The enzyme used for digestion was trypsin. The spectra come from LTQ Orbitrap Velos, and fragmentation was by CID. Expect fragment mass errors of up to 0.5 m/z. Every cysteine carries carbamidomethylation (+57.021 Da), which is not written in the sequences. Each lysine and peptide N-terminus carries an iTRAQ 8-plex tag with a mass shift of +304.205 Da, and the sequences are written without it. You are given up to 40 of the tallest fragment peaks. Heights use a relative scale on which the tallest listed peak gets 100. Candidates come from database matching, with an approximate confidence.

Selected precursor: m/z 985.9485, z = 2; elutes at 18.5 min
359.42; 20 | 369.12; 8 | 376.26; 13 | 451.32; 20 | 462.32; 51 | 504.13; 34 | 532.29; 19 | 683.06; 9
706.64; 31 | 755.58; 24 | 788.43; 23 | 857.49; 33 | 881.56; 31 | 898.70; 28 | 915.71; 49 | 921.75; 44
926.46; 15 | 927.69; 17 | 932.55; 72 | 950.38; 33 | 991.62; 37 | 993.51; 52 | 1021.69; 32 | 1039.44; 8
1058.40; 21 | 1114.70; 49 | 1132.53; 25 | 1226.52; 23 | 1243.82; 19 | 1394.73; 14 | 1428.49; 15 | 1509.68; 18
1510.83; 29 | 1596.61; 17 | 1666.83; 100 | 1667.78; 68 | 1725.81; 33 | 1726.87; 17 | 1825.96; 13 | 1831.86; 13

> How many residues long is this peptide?
A total of 15 residues.

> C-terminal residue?
That is arginine (R).

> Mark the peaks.
376.26 -> b1 | 462.32 -> y4 | 532.29 -> b3-18 | 706.64 -> y6 | 926.46 -> b6 | 932.55 -> y8 | 1021.69 -> b7-18 | 1039.44 -> b7 | 1132.53 -> y10 | 1394.73 -> b10 | 1509.68 -> b11 | 1596.61 -> b12 | 1725.81 -> b13 | 1726.87 -> b13 isotope

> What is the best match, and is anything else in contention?
1. ASSCESIPEEDSEAR, secure

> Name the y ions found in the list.
y4, y6, y8 and y10.